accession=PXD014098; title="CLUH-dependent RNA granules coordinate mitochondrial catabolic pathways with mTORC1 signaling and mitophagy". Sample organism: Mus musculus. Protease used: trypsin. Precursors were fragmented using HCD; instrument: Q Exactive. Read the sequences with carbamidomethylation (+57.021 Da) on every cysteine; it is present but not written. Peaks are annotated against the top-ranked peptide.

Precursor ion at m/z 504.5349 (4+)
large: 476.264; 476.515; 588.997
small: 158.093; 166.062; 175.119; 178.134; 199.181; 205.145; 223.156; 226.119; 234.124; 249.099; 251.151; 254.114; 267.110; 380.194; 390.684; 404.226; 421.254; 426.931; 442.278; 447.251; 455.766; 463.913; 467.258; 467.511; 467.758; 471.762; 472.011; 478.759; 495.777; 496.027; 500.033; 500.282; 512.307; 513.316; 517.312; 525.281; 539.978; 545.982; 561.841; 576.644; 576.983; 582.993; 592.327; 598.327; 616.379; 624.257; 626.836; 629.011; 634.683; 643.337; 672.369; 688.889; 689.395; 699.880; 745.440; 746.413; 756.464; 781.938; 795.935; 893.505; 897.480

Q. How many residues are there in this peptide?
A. Peptide length = 18 residues.

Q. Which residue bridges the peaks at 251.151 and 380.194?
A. That is a gap of 129.043, so it matches glutamate (E) (residue mass 129.043).

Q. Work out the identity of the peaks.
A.
  158.093 y1-17
  175.119 y1
  223.156 a2
  249.099 int HE-18
  251.151 b2
  267.110 int HE
  380.194 b3
  426.931 y12(3+)
  442.278 y4
  447.251 y9-17(2+)
  455.766 y9(2+)
  476.264 y17(4+)
  476.515 y17(4+) iso1
  500.033 p-18(4+)
  500.282 p-17(4+)
  512.307 y10(2+)
  513.316 y5
  545.982 y15(3+)
  561.841 y11(2+)
  588.997 y16(3+)
  634.683 y17(3+)
  688.889 y13-17(2+)
  689.395 y13-17(2+) iso1
  745.440 y14-17(2+)
  893.505 y9-17

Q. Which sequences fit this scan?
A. LHEEIDRVIGPSRAPAVR
Assignment confidence: 99%